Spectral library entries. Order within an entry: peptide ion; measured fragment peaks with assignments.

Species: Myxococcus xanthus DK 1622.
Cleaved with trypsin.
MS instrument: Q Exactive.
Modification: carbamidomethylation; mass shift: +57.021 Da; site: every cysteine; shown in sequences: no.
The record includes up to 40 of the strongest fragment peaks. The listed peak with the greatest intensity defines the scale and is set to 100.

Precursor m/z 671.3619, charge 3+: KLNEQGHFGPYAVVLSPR
175.119	31	y1
197.165	9	?
215.139	25	?
233.128	27	int PY-CO
255.144	21	y2-NH3
261.123	10	int PY
272.171	21	y2
306.146	8	?
359.202	34	y3
390.211	85	?
404.209	63	b7++
463.744	24	?
466.304	11	?
472.289	64	y4
477.742	18	b8++
484.314	20	?
506.255	39	b9++
551.317	39	?
571.356	80	y5
618.320	29	?
622.312	43	?
636.316	40	b11++
658.338	9	?
663.384	60	?
665.683	9	parent-NH3+++
721.366	22	b13++
731.407	30	?
741.461	74	y7
807.404	52	b7
860.446	68	?
877.437	9	y16-NH3++
885.941	32	y16++
904.521	29	y8
942.495	28	y17++
973.526	57	?
1001.582	65	y9
1011.495	22	b9
1058.597	100	y10
1205.673	49	y11
1206.661	23	?
Est. probability: 99%

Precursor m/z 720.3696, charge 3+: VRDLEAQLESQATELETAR
157.133	17	?
175.119	42	y1
185.129	33	?
200.104	13	int AQ
215.140	18	int LE-CO
216.098	18	int SQ
226.119	13	?
233.164	13	?
243.134	29	int LE
267.149	100	?
295.144	65	?
347.203	18	y3
406.717	14	b7++
470.187	20	?
476.247	24	y4
589.332	39	y5
613.332	31	b5
645.358	22	?
684.371	21	b6
718.372	26	y6
760.386	19	?
812.425	96	b7
819.421	73	y7
823.382	17	?
831.420	18	?
857.523	22	?
890.458	58	y8
897.508	15	?
918.451	29	?
925.513	27	b8
1013.512	23	?
1018.519	15	y9
1033.480	99	?
1054.555	32	b9
1105.547	39	y10
1141.567	14	?
1142.565	19	?
1146.565	53	?
1234.592	14	y11
1255.635	15	?
Est. probability: 99%